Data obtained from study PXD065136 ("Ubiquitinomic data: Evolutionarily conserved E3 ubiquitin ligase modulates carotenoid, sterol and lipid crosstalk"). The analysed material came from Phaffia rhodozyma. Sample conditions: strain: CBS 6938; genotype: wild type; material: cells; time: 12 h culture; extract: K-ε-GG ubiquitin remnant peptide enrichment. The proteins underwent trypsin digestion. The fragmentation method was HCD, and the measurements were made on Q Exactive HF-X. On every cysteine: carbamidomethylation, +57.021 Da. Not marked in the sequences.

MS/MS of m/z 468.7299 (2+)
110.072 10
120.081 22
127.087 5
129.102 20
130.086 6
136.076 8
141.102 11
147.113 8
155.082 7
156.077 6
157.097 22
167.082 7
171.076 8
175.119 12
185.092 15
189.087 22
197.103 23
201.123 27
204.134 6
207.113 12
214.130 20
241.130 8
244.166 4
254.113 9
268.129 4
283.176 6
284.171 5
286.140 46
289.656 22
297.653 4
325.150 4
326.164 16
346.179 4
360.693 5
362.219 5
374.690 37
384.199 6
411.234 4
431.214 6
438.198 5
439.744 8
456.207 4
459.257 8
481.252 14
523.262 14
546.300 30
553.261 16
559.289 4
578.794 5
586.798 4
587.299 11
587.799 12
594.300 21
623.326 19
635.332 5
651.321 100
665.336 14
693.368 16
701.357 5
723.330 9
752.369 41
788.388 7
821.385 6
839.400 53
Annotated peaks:
y1 175.12
y4 523.26
y5 594.30
y5 2+ 297.65
y6 665.34
y7 752.37
y8 839.40
b2 185.09
y8-H2O 821.39
b2-H2O 167.08
b3-H2O 254.11
b4-H2O 325.15
a2 157.10
imm Y 136.08
Best match: PSSAAYNAR (99%)
Elemental formula: C39H61N13O14
Calculated mass: 935.4461 Da
Cleavages seen: 6 of 8
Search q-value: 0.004
Protein match: Eukaryotic translation initiation factor 3 subunit D (A0A0F7SMQ5)
Species: Phaffia rhodozyma
Order not shown by the fragments: Y6-A8